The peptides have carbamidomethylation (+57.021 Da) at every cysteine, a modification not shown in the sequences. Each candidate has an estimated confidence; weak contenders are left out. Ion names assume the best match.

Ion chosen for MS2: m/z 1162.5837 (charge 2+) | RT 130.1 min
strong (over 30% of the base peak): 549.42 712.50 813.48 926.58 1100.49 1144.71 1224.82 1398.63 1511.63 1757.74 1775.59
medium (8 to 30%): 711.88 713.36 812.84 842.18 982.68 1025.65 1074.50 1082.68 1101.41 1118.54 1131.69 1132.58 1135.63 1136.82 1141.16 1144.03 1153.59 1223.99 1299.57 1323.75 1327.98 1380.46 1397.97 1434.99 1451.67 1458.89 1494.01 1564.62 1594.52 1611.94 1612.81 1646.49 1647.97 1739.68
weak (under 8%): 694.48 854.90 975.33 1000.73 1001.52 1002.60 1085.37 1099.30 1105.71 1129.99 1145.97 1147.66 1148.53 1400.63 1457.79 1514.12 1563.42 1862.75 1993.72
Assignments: 549.42 y5, 712.50 y6 +Y, 813.48 y7 +T, 926.58 y8 +L, 1025.65 y9 +V, 1224.82 y11 +AQ, 1323.75 y12 +V, 1451.67 y13 +Q, 1611.94 y14 +C, 1100.49 b9, 1299.57 b11 +AQ, 1398.63 b12 +V, 1511.63 b13 +L, 1862.75 b16 +TYS, 694.48 y6-H2O, 1135.63 y10-H2O, 1082.68 b9-H2O, 1101.41 b9 13C
Best match: ELLEEVCQVAQVLTYSMGVR (prob. 99%)
Modified residues: only the fixed ones; Molecular formula: C100H166N26O33S2; Theoretical neutral mass: 2323.1552 Da; Mass error: -1.0 ppm; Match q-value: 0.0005; Protein: Acetyl-coenzyme A synthetase 1 (ACS1, Q01574); Protein positions: 168-187

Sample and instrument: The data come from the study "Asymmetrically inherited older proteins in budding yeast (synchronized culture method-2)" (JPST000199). Taxon: Saccharomyces cerevisiae. Sample details: run type: fraction series; material: daughter cells; time: one synchronized cell cycle from virgin G1 cells; fraction: 3. The digestion used trypsin. What were the spectra measured on? LTQ Orbitrap. MS2 resolution: low (0.5 m/z tolerance).